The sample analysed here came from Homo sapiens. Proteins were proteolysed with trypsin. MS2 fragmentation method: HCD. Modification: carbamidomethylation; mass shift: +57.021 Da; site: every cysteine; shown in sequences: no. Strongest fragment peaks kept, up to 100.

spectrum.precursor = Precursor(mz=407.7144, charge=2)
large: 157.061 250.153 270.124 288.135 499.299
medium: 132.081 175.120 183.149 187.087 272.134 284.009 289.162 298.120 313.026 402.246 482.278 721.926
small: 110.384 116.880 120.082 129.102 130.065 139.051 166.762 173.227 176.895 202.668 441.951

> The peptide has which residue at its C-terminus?
It is arginine (R).

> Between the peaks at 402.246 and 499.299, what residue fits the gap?
The observed gap, 97.053, agrees with the residue mass of proline (P), 97.053.

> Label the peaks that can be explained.
175.120 y1, 289.162 y2, 402.246 y3, 499.299 y4, 250.153 y4 2+, 272.134 y2-NH3, 298.120 b2-H2O, 288.135 a2

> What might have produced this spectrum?
1) EWPLNR | almost certain

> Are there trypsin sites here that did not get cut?
Missed sites: 0.

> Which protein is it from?
XK-related protein 3 (XKR3, Q5GH77), residues 191 to 196.